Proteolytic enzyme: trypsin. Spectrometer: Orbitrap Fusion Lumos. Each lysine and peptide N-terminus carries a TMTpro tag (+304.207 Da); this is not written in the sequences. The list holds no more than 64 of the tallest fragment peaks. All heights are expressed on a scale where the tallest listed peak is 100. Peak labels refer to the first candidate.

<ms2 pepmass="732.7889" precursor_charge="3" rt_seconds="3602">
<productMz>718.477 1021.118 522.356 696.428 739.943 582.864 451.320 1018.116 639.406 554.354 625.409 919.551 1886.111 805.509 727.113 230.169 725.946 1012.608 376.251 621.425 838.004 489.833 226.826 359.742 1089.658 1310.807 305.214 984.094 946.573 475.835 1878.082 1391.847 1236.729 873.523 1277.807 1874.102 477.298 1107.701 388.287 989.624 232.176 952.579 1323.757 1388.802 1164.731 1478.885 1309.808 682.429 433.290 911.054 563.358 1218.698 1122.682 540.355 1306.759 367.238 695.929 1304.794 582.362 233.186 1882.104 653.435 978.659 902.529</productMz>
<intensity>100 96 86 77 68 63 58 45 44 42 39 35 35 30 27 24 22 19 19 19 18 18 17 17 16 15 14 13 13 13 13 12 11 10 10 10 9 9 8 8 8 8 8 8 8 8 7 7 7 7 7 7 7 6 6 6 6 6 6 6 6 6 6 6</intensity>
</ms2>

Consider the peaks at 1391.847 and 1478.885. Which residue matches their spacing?
The gap equals 87.038 and corresponds to serine (S), which has a residue mass of 87.032.

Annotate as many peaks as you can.
305.21 is cleaved tag, 359.74 is y4^2, 376.25 is b1, 433.29 is b3^2, 451.32 is y1, 489.83 is b4^2, 522.36 is y2, 554.35 is b5^2, 582.86 is b6^2, 621.43 is y3, 639.41 is b7^2, 696.43 is b8^2, 718.48 is y4, 727.11 is precursor-17^3, 739.94 is b9^2, 805.51 is y5, 838.00 is b11^2, 873.52 is b12^2, 902.53 is y6-17, 911.05 is y12^2, 919.55 is y6, 978.66 is b4, 1089.66 is y8, 1107.70 is b5, 1164.73 is b6, 1218.70 is y9, 1277.81 is b7, 1388.80 is y11, 1391.85 is b8, 1478.89 is b9

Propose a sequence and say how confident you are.
AKGLEGINSPVAK (99%)

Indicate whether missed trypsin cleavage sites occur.
The enzyme failed to cut after K2, giving a count of 1.

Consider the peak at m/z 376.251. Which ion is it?
For m/z 376.251, the assignment is b1: the first residue (A), charge 1+.

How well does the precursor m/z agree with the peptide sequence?
Against the calculated m/z of 732.7893, the error is -0.5 ppm.

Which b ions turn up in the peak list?
b1, b3, b4, b5, b6, b7, b8, b9, b11 and b12.